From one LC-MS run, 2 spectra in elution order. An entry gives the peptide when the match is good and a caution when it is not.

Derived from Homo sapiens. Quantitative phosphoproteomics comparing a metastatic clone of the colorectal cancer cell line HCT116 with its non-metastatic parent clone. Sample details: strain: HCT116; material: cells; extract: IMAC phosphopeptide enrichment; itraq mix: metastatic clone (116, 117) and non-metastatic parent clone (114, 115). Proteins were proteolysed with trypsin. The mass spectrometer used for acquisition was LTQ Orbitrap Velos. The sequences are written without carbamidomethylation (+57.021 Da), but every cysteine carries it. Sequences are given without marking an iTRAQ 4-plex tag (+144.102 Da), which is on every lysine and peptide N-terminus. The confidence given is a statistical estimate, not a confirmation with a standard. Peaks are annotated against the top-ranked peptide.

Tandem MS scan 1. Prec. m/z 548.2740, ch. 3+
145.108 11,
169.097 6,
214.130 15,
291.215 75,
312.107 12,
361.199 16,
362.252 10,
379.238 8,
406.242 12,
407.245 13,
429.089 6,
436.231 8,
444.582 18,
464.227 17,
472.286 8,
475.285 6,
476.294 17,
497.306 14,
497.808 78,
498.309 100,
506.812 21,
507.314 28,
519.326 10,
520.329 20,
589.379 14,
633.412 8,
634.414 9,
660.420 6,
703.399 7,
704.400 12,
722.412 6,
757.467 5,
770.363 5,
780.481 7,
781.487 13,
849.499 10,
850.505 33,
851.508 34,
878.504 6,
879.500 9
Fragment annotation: 291.215 [y1]; 464.227 [b3]; 476.294 [y3]; 589.379 [y4]; 145.108 [cleaved tag]; 362.252 [y2]; 436.231 [a3]; 379.238 [y6++]; 660.420 [y5]; 757.467 [y6]
Peptide call: DGFPSGT(ph)PALNAK (prob. 70%) / DGFPS(ph)GTPALNAK (prob. 30%)

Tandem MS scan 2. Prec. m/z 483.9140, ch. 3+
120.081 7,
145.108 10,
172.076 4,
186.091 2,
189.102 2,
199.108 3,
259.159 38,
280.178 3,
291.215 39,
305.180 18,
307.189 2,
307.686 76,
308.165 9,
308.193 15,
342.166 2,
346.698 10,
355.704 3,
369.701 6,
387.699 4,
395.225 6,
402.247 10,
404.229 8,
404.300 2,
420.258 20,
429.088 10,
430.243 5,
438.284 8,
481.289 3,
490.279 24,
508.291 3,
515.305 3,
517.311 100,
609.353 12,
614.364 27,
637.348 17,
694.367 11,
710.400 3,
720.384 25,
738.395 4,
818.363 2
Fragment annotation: 517.311 [y3]; 307.686 [y4++]; 291.215 [y1]; 259.159 [y3++]; 614.364 [y4]; 490.279 [b3-H3PO4]; 420.258 [y2]; 637.348 [b4-H3PO4]; 402.247 [y2-H2O]; 145.108 [cleaved tag]; 120.081 [imm. F]; 738.395 [b5-H3PO4]; 280.178 [a1]; 199.108 [int(TP)]; 818.363 [b5-H2O]
Peptide call: YLS(ph)FTPPEK (prob. 85%) / YLSFT(ph)PPEK (prob. 15%)
Precursor error: +0.4 ppm